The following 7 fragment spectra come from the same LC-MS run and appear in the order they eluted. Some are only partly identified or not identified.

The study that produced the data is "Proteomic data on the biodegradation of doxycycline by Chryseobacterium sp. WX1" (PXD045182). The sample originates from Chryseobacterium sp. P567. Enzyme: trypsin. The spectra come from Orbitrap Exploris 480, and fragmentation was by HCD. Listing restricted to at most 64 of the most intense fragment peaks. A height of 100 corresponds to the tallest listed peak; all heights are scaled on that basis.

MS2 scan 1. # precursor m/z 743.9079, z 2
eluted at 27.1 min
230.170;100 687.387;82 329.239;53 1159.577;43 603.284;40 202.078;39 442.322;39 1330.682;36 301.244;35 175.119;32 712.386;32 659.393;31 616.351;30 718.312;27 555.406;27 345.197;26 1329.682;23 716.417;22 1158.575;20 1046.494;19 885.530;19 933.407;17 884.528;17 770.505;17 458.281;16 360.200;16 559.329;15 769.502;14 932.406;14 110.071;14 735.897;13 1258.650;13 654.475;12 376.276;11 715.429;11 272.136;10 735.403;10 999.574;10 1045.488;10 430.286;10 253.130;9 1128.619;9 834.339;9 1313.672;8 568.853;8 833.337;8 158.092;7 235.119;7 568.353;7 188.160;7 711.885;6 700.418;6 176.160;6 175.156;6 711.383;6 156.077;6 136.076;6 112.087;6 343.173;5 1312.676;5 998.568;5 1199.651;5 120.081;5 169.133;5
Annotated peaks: 175.119 y1; 360.200 y3; 603.284 y5; 718.312 y6; 833.337 y7; 932.406 y8; 1045.488 y9; 1158.575 y10; 329.239 b1; 442.322 b2; 555.406 b3; 654.475 b4; 769.502 b5; 884.528 b6; 998.568 b7; 158.092 y1-NH3; 272.136 y2-NH3; 343.173 y3-NH3; 301.244 a1; 112.087 immonium R-NH3; 230.170 cleaved tag; 885.530 b6 M+1
Best candidate: (+229.16)-VLIVDDNEANR
Match confidence: confident
Runners-up: nothing close
PTMs: a TMT 6/10/11-plex tag on the N-terminus
Precursor mass error: +1.5 ppm
Observed mass: 1485.801 Da
Residues the ladder does not order: A9-N10

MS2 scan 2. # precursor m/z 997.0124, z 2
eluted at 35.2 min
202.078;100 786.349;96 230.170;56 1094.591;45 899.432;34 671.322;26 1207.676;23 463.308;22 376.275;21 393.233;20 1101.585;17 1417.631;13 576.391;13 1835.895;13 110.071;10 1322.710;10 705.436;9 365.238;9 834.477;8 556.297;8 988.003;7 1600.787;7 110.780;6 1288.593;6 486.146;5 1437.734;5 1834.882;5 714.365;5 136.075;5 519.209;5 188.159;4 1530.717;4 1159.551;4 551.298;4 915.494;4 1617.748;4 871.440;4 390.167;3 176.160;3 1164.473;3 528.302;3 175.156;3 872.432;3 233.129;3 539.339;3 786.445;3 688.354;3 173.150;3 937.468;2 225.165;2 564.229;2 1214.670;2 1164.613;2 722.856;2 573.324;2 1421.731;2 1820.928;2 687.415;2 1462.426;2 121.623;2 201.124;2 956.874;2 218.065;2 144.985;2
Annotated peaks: 376.275 y1; 463.308 y2; 576.391 y3; 705.436 y4; 834.477 y5; 1094.591 y7; 1207.676 y8; 1322.710 y9; 1437.734 y10; 1600.787 y11; 393.233 b1; 556.297 b2; 671.322 b3; 786.349 b4; 899.432 b5; 1159.551 b7; 1288.593 b8; 1417.631 b9; 1530.717 b10; 1617.748 b11; 365.238 a1; 528.302 a2; 871.440 a5; 988.003 parent-H2O++; 201.124 IS internal; 390.167 PYE internal; 519.209 PYEE internal; 136.075 immonium Y; 230.170 cleaved tag
Best candidate: (+229.16)-YYDDLPYEEISK(+229.16)
Match confidence: confident
Runners-up: nothing close
PTMs: a TMT 6/10/11-plex tag on the N-terminus and a TMT 6/10/11-plex tag on K12
Precursor mass error: -1.6 ppm
Observed mass: 1992.010 Da
Residues the ladder does not order: P6-Y7

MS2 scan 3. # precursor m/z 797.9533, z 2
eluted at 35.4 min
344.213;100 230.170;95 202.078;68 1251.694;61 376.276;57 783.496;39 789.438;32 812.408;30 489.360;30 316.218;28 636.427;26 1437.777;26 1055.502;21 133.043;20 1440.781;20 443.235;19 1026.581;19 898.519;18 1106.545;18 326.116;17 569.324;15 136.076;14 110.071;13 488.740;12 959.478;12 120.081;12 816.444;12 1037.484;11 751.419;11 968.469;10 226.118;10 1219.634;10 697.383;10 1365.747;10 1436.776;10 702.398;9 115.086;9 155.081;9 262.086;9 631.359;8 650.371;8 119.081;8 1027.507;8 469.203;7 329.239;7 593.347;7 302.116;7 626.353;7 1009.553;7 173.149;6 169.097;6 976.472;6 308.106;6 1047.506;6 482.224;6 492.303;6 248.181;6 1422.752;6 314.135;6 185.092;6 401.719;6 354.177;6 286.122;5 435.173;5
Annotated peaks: 376.276 y1; 489.360 y2; 636.427 y3; 783.496 y4; 898.519 y5; 1026.581 y6; 1251.694 y8; 626.353 y8++; 344.213 b1; 569.324 b3; 697.383 b4; 812.408 b5; 959.478 b6; 1106.545 b7; 1219.634 b8; 1009.553 y6-NH3; 316.218 a1; 789.438 parent-NH3++; 226.118 PQ internal; 354.177 PQQ internal; 469.203 PQQD internal; 120.081 immonium F; 230.170 cleaved tag
Best candidate: (+229.16)-NPQQDFFLK(+229.16)
Match confidence: confident
Runners-up: nothing close
PTMs: a TMT 6/10/11-plex tag on the N-terminus and a TMT 6/10/11-plex tag on K9
Precursor mass error: -0.0 ppm
Observed mass: 1593.892 Da
Residues the ladder does not order: P2-Q3

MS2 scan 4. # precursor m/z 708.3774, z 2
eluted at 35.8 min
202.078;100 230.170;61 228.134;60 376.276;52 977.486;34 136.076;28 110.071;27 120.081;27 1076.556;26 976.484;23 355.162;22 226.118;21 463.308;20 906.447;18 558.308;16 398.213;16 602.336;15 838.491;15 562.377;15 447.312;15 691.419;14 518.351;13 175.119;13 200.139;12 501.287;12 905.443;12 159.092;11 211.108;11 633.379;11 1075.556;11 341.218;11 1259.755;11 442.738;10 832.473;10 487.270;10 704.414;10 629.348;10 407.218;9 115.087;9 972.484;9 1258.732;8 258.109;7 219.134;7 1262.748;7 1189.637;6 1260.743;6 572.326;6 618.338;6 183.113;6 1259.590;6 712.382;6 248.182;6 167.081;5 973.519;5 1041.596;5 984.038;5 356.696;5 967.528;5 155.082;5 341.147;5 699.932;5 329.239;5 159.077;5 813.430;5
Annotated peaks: no assignments
Best candidate: no confident match
Observed mass: 1414.740 Da

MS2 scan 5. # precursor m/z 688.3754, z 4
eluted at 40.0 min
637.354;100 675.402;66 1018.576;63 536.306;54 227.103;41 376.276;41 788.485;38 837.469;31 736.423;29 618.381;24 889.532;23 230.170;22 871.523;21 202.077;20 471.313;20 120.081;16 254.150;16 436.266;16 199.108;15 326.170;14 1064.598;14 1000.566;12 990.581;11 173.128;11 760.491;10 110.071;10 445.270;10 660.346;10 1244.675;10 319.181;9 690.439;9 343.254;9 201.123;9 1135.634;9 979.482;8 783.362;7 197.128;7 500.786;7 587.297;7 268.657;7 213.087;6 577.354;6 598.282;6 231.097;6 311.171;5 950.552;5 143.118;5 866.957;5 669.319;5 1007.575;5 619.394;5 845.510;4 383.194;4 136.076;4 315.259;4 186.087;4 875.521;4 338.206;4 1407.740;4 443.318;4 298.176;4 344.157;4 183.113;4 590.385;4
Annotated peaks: 376.276 y1; 536.306 y2; 268.657 y2++; 637.354 y3; 319.181 y3++; 736.423 y4; 837.469 y5; 950.552 y6; 1007.575 y7; 1064.598 y8; 1135.634 y9; 1407.740 y13; 866.957 y16++; 343.254 b1; 471.313 b3; 618.381 b4; 675.402 b5; 788.485 b6; 889.532 b7; 1018.576 b8; 1244.675 b10; 871.523 b7-H2O; 1000.566 b8-H2O; 315.259 a1; 443.318 a3; 590.385 a4; 760.491 a6; 990.581 a8; 173.128 TV-CO internal; 183.113 TV-H2O internal; 186.087 AGG internal; 199.108 EP-CO internal; 201.123 TV internal; 213.087 TE-H2O internal; 227.103 EP internal; 231.097 TE internal; 326.170 PEV internal; 383.194 PEVG internal; 120.081 immonium F; 230.170 cleaved tag
Best candidate: (+229.16)-IGAFGLTEPEVGSGAAGGLTVTC(+57.02)K(+229.16)
Match confidence: confident
Runners-up: nothing close
PTMs: a TMT 6/10/11-plex tag on the N-terminus, carbamidomethylation on C23 and a TMT 6/10/11-plex tag on K24
Precursor mass error: -0.0 ppm
Observed mass: 2749.472 Da
Residues the ladder does not order: G2-A3, P9-E10, G12-A15

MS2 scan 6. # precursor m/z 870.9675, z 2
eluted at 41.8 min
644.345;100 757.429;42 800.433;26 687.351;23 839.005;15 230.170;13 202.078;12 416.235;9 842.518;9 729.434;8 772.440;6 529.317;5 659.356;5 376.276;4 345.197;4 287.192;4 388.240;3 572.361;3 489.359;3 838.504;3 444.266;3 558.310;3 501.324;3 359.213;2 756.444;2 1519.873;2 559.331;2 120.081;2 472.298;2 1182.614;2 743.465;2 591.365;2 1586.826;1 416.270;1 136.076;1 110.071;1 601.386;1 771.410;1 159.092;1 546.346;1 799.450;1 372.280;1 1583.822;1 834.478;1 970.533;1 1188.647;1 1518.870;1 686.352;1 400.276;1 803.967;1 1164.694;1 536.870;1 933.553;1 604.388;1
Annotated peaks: 376.276 y1; 970.533 y5; 1182.614 y7; 359.213 b1; 472.298 b2; 559.331 b3; 771.410 b5; 120.081 immonium F; 159.092 immonium W; 230.170 cleaved tag
Best candidate: (+229.16)-ELSPDFWNFK(+229.16)
Match confidence: possible
Runners-up: nothing close
Observed mass: 1739.920 Da

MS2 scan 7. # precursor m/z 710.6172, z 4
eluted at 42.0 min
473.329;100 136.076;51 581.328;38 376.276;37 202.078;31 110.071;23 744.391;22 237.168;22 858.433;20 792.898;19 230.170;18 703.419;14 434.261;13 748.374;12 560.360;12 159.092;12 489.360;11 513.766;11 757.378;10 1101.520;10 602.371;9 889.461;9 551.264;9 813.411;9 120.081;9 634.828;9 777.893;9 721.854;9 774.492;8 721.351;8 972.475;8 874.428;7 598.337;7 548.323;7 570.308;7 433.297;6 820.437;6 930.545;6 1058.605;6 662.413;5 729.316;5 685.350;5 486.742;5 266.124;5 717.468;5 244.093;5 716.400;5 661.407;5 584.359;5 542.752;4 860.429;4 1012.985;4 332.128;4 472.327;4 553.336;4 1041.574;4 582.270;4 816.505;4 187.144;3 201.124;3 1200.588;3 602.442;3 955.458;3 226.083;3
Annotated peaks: 376.276 y1; 473.329 y2; 237.168 y2++; 602.371 y3; 703.419 y4; 816.505 y5; 930.545 y6; 1058.605 y7; 598.337 y8++; 820.437 y12++; 434.261 b2; 581.328 b3; 744.391 b4; 858.433 b5; 972.475 b6; 1101.520 b7; 1200.588 b8; 955.458 b14++; 584.359 y3-H2O; 1041.574 y7-NH3; 553.336 a3; 716.400 a4; 226.083 NE-H2O internal; 244.093 NE internal; 266.124 HQ internal; 332.128 MEA internal; 110.071 immonium H; 120.081 immonium F; 136.076 immonium Y; 230.170 cleaved tag
Best candidate: (+229.16)-GFFYNNEVMEALHQNLTEPK(+229.16)
Match confidence: confident
Runners-up: nothing close
PTMs: a TMT 6/10/11-plex tag on the N-terminus and a TMT 6/10/11-plex tag on K20
Precursor mass error: -0.7 ppm
Observed mass: 2838.440 Da
Residues the ladder does not order: G1-F2, M9-L12